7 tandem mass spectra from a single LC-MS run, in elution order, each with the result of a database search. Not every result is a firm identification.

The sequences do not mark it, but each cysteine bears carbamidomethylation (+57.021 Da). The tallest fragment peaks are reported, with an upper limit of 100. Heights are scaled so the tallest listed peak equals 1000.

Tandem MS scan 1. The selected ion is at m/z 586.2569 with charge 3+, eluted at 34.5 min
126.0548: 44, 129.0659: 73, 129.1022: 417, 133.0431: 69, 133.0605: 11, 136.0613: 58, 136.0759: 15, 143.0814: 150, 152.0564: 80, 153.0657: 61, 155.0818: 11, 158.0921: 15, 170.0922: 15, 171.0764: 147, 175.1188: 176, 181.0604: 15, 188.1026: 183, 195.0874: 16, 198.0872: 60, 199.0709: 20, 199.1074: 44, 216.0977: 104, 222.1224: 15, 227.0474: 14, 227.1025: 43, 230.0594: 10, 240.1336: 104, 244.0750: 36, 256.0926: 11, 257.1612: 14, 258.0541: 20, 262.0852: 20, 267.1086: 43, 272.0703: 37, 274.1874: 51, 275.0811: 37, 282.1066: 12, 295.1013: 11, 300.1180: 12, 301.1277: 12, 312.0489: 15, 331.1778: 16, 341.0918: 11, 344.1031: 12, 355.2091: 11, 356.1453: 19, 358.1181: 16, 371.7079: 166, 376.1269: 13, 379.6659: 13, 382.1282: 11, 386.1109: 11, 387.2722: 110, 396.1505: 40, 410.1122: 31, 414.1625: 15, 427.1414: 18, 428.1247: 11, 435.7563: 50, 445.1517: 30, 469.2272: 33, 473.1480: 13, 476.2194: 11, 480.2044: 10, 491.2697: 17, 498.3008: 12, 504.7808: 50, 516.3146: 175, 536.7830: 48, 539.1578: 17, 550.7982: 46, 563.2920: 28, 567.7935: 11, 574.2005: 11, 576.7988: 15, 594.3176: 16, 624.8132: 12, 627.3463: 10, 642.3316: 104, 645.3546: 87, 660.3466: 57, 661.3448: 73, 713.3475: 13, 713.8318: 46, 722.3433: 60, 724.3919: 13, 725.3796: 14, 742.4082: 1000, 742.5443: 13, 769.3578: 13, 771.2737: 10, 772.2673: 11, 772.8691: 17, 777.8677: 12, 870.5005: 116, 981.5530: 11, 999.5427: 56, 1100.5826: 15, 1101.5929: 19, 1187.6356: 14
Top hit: NTCNS[Phospho]TEKPEELVR [very high]
Chemical formula: C67H114N21O30PS | Precursor mass error: -0.6 ppm | Species: Mus musculus
Fragment ions: y(6) = 742.41, a(2) = 188.10, y(1) = 175.12, y(4) = 516.31, y(6)^2 = 371.71, y(7) = 870.50, y(3) = 387.27, y(11)-98^2 = 642.33, b(2) = 216.10, y(5) = 645.35, imm C(cam) = 133.04, b(2)-18 = 198.09, y(12)-98^2 = 722.34, y(8) = 999.54, y(2) = 274.19, y(7)^2 = 435.76, y(9)^2 = 550.80, int PE-28 = 199.11, int PE = 227.10, int CN = 275.08, int TC-18 = 244.08, int PEEL = 469.23, int TC = 262.09, b(2)-17 = 199.07, y(9) isotope = 1101.59, int PEE = 356.15, y(13)-98^2 = 772.87, y(8)-18^2 = 491.27, b(3)-18 = 358.12, y(9) = 1100.58, y(1)-17 = 158.09, y(2)-17 = 257.16, y(6)-17 = 725.38, y(6)-18 = 724.39, b(3) = 376.13, b(4)-17 = 473.15, y(4)-18 = 498.30, y(5)-18 = 627.35

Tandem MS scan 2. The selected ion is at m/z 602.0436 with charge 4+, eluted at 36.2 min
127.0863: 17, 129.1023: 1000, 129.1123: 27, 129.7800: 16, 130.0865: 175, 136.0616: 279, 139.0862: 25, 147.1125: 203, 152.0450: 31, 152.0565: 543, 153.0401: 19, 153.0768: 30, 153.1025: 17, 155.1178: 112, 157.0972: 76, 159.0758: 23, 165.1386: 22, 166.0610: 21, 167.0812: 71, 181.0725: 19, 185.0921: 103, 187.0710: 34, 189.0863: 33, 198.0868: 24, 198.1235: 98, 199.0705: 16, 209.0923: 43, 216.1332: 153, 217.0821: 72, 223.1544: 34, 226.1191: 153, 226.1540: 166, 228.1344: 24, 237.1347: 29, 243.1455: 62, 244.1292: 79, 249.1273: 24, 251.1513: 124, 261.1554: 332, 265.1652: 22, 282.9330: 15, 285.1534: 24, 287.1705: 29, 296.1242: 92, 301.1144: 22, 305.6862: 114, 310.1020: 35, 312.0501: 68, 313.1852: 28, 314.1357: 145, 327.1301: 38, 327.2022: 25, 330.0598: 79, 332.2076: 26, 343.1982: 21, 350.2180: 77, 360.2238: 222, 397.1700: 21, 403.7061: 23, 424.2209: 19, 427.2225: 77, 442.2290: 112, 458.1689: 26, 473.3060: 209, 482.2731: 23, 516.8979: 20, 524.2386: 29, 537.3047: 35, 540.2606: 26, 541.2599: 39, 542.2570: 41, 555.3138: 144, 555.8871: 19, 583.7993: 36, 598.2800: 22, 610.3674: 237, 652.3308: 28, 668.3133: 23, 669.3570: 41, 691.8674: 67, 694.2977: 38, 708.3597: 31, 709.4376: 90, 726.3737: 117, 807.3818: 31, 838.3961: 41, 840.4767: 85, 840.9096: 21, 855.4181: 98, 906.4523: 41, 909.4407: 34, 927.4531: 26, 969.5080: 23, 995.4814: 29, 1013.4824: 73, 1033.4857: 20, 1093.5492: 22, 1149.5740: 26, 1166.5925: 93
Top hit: KPSELNGEASKS[Phospho]QEMVHLVNK [very high]
Chemical formula: C98H166N29O37PS | Precursor mass error: -0.2 ppm | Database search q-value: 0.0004 | Species: Mus musculus
Fragment ions: y(1)-18 = 129.10, y(2) = 261.16, y(5) = 610.37, y(3) = 360.22, y(4) = 473.31, y(1) = 147.11, y(1)-17 = 130.09, b(2) = 226.15, int PSE = 314.14, b(5) = 555.31, b(7) = 726.37, y(5)^2 = 305.69, b(4) = 442.23, b(8) = 855.42, y(10)-98 = 1166.59, int PSE-18 = 296.12, y(6) = 709.44, y(7) = 840.48, y(2)-17 = 244.13, int VHL = 350.22, b(3)^2 = 157.10, b(10) = 1013.48, y(2)-18 = 243.15, b(8)-17 = 838.40, b(6) = 669.36, int PSELN = 541.26, y(10)-98^2 = 583.80, b(5)-18 = 537.30, b(9)-17 = 909.44, b(7)-18 = 708.36, b(10)-18 = 995.48, int ASK = 287.17, b(3) = 313.19, b(6)-17 = 652.33, int LVN = 327.20, int LNG = 285.15, y(8) = 969.51, int PSELNG = 598.28, int NGE = 301.11, y(3)-17 = 343.20, b(4)-18 = 424.22

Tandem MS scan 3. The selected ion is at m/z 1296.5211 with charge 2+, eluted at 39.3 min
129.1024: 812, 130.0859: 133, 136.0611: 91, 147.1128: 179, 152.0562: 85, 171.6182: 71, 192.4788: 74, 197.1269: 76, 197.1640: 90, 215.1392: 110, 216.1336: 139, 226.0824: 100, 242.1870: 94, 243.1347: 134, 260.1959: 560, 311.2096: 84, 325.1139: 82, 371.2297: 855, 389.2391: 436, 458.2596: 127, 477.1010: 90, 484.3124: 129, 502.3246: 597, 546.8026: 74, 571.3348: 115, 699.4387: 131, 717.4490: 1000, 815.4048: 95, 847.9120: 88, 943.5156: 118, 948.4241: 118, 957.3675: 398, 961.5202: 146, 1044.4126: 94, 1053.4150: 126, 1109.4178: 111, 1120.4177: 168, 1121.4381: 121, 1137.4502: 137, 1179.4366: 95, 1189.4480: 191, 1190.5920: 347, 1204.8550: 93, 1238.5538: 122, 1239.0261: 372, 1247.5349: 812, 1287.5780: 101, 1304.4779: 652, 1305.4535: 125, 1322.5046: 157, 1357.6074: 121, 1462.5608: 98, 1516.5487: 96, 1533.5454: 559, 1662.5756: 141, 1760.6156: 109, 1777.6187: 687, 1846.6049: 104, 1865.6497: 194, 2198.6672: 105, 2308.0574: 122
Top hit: [Gln->pyro-Glu]-QNGSNDSDRYS[Phospho]DNDEDSKIELK [high]
Chemical formula: C100H155N30O49P | Precursor mass error: -0.8 ppm | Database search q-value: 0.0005 | Species: Mus musculus
Fragment ions: y(6) = 717.45, y(3)-18 = 371.23, y(1)-18 = 129.10, parent-98^2 = 1247.53, b(16)-98 = 1777.62, b(12)-98 = 1304.48, y(4) = 502.32, y(2) = 260.20, b(14)-98 = 1533.55, y(3) = 389.24, b(9) = 957.37, y(10) = 1190.59, b(11)-98 = 1189.45, y(1) = 147.11, b(10) = 1120.42, y(8) = 961.52, b(15)-98 = 1662.58, int SK = 216.13, int IE = 243.13, y(1)-17 = 130.09, y(6)-18 = 699.44, y(4)-18 = 484.31, int SKIE = 458.26, b(19)-98^2 = 1053.42, y(8)-18 = 943.52, y(16)-98^2 = 948.42, int IE-28 = 215.14, b(2) = 226.08, y(2)-18 = 242.19

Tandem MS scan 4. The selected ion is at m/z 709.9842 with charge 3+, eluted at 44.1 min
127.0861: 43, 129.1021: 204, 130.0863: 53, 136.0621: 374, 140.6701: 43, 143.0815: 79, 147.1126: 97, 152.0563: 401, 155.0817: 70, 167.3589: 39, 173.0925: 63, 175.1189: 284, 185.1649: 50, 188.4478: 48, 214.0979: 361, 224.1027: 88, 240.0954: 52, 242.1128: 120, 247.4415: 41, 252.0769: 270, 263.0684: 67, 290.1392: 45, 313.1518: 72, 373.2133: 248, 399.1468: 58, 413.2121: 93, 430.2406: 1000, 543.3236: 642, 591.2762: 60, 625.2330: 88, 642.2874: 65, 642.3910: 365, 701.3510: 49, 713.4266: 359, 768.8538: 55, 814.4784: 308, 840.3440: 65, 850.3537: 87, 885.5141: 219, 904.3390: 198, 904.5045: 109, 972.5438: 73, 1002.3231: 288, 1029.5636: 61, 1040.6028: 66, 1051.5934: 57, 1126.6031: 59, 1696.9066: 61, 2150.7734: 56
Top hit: SRS[Phospho]DVDM[Oxidation]DPGSATAVLGPTR [low]; alternatively S[Phospho]RSDVDM[Oxidation]DPGSATAVLGPTR [low]
Too few site-determining ions to place the modification firmly.
Fragment ions for the first candidate: y(4) = 430.24, y(5) = 543.32, y(6) = 642.39, y(7) = 713.43, y(8) = 814.48, b(8) = 1002.32, y(1) = 175.12, y(3) = 373.21, y(9) = 885.51, b(8)-98 = 904.34, int PGS = 242.11, y(4)-17 = 413.21, int PGS-18 = 224.10, b(5) = 625.23, y(10) = 972.54, int PGSA = 313.15, int PG = 155.08, int DM[Oxidation] = 263.07, b(6)-98 = 642.29, int AT = 173.09, y(11) = 1029.56, int PG-28 = 127.09

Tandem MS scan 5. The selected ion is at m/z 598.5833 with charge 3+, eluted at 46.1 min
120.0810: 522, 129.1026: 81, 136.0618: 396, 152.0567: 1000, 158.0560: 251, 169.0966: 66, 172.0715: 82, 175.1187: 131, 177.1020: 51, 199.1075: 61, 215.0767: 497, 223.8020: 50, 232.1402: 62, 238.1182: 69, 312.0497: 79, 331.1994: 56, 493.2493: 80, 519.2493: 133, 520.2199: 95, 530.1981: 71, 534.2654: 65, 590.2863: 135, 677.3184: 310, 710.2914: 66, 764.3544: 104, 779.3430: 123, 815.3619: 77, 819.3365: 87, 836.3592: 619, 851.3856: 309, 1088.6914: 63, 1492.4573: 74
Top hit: S[Phospho]ST[Phospho]PLPTVSSSAENTR [very low]; alternatively SS[Phospho]T[Phospho]PLPTVSSSAENTR [very low]; alternatively SST[Phospho]PLPT[Phospho]VSSSAENTR [very low]; alternatively S[Phospho]S[Phospho]TPLPTVSSSAENTR [very low]
Too few site-determining ions to place the modification firmly.
Fragment ions for the first candidate: y(6) = 677.32, y(8) = 851.39, y(5) = 590.29, y(4) = 519.25, y(1) = 175.12, y(7) = 764.35

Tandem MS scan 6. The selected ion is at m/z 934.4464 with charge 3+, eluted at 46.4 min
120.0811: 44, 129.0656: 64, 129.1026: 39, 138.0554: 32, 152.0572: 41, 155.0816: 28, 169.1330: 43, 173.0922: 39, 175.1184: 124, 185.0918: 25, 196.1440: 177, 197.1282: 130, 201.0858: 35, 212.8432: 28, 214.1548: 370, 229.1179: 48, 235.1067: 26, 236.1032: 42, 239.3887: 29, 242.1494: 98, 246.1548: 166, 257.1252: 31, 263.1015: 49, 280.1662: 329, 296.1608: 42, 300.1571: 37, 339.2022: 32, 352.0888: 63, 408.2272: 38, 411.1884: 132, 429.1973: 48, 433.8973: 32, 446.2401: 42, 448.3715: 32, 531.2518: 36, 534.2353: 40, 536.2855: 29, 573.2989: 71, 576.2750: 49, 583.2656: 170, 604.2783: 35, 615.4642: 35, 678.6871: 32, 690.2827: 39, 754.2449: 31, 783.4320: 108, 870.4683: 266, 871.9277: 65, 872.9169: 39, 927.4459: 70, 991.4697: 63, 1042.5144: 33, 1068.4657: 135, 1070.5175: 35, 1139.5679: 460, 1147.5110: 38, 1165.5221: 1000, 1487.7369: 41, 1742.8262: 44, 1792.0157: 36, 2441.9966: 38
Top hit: QIPSS[Phospho]PLQQPASPNHPGDSPLPTEAR [moderate]; alternatively QIPS[Phospho]SPLQQPASPNHPGDSPLPTEAR [very low]
Too few site-determining ions to place the modification firmly.
Species: Mus musculus
Fragment ions for the first candidate: y(11) = 1139.57, a(2) = 214.15, y(8) = 870.47, y(2) = 246.15, y(1) = 175.12, y(7) = 783.43, b(2) = 242.15, y(5) = 573.30, y(18)-17^2 = 927.45, y(17)^2 = 871.93, y(19)-17^2 = 991.47, int PSS[Phospho] = 352.09, y(17) = 1742.83, y(14) = 1487.74, b(6) = 690.28, b(4)-18 = 408.23, int PASPNH = 604.28, y(10) = 1042.51, b(3) = 339.20

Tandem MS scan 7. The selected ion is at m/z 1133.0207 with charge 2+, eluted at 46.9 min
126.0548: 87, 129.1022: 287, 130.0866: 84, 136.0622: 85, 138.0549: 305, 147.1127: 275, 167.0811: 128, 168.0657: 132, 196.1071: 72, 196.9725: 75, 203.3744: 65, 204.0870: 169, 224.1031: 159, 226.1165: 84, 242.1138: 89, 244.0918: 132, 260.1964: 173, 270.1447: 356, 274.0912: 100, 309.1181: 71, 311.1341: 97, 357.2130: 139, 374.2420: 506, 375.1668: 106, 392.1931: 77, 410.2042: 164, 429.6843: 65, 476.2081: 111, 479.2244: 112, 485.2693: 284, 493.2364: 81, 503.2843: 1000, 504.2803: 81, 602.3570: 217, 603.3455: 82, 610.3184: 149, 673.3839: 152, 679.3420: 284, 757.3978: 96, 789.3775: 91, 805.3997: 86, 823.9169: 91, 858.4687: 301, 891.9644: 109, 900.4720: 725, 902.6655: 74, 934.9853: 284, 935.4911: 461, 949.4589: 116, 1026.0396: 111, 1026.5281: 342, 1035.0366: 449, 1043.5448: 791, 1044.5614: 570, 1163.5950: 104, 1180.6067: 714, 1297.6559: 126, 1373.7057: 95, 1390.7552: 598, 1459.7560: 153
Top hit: TVS[Phospho]PGSVS[Phospho]PIHGQGQAVENLK [high]; alternatively T[Phospho]VSPGSVS[Phospho]PIHGQGQAVENLK [very low]
Too few site-determining ions to place the modification firmly.
Chemical formula: C90H151N27O37P2 | Precursor mass error: +1.3 ppm
Fragment ions for the first candidate: y(4) = 503.28, y(10) = 1043.54, y(18)-98^2 = 900.47, y(11) = 1180.61, y(13) = 1390.76, y(3) = 374.24, b(3)-98 = 270.14, y(10)-17 = 1026.53, y(8) = 858.47, y(1)-18 = 129.10, y(4)-18 = 485.27, y(1) = 147.11, y(5) = 602.36, y(2) = 260.20, int PGS-18 = 224.10, y(14)-98 = 1459.76, y(6) = 673.38, b(7)-98 = 610.32, y(3)-17 = 357.21, int EN = 244.09, y(18)^2 = 949.46, y(11)-17 = 1163.60, y(13)-17 = 1373.71, int PGS = 242.11, y(1)-17 = 130.09

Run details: Derived from Mus musculus. The study tests whether the sulforaphane complex SFX-01 inhibits hyperactive Shp2 in a Ptpn11 D61G mouse model of Noonan syndrome. For phosphoproteomics, CD11b+ myeloid bone marrow cells from wild-type or Ptpn11 D61G heterozygous mice were treated with PBS or 10 µM SFX-01 for 2 h, and their phosphopeptides were profiled. Sample details: material: CD11b+ myeloid bone marrow cells; genotype: Ptpn11 D61G heterozygous; time: 2 h; medium: serum-free medium; extract: TiO2-enriched phosphopeptides. Digestion was done with trypsin. The instrument was Q Exactive.